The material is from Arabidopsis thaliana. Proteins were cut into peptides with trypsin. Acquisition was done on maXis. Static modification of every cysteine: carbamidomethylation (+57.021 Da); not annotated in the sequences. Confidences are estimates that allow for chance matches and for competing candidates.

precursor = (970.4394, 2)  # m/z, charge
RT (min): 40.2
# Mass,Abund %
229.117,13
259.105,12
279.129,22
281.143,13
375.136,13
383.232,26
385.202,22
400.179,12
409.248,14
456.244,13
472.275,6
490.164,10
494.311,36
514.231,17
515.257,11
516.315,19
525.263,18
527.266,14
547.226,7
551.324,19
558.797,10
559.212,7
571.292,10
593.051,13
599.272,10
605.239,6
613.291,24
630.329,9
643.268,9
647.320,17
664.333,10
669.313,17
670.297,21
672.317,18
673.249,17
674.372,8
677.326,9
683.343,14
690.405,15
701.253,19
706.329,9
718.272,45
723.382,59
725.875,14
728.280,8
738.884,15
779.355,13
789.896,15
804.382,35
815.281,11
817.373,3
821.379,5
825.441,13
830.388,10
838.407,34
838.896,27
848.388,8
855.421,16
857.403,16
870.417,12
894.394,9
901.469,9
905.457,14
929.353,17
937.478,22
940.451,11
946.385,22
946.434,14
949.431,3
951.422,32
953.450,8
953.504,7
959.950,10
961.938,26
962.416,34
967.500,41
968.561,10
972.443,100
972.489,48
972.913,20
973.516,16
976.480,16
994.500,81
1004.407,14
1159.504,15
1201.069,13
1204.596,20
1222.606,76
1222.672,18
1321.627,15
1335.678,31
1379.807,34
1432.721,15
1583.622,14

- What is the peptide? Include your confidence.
  * DDMENLDLGVDGGDHPLK: 99%

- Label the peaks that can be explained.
  494.311 → y4
723.382 → y7
838.407 → y8
937.478 → y9
994.500 → y10
1222.606 → y12
789.896 → y15^2
855.421 → y16^2
718.272 → b6
946.385 → b8
1583.622 → b15
821.379 → y8-NH3
976.480 → y10-H2O
1204.596 → y12-H2O
1432.721 → y14-NH3
701.253 → b6-NH3
815.281 → b7-H2O
929.353 → b8-NH3
961.938 → parent-NH3^2
375.136 → int MEN
456.244 → int NLDL
490.164 → int DMEN

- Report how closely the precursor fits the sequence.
  The calculated value is m/z 970.4387, and the resulting error is +0.7 ppm.

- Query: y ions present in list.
  y4, y7, y8, y9, y10, y12, y15 and y16.

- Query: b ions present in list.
  b6, b8 and b15.

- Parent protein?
  Sorting nexin 2A (SNX2A, Q8L5Z7), residues 20 to 37.